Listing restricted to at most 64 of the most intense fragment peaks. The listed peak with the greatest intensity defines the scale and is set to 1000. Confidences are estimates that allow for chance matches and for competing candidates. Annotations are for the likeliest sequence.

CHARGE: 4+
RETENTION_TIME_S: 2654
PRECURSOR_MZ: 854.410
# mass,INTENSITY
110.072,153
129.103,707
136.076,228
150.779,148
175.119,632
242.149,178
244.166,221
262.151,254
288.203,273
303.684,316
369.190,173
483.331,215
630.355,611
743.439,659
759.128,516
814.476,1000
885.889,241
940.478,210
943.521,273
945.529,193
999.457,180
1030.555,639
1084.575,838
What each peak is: y1 +R = 175.119, y2 +I = 288.203, y5 +QDV = 630.355, y6 +I = 743.439, y7 +A = 814.476, y8 +E = 943.521, y9 +S = 1030.555, b5 = 483.331, b16^2+ = 885.889, b19^2+ +IGG = 999.457, internal-IQ = 242.149, immonium H = 110.072
Putative IDs:
- KAVLASMDNENM[+15.9949]HTPDIGGQGTTSEAIQDVIR [45%]
- KAVLASM[+15.9949]DNENMHTPDIGGQGTTSEAIQDVIR [45%]
Positional isomers that this scan does not fully resolve.
Protein match: Isocitrate dehydrogenase [NAD] subunit gamma, mitochondrial (IDH3G, P51553) | Organism: Homo sapiens | Observed mass: 3413.611 Da

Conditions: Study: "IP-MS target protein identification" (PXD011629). Conditions of this sample: material: SDS-PAGE gel band of immunoprecipitate; treatment: immunoprecipitation with monoclonal antibody; extract: antibody pull-down, in-gel digest. Enzymatic digestion was performed using trypsin. Ions fragmented via HCD.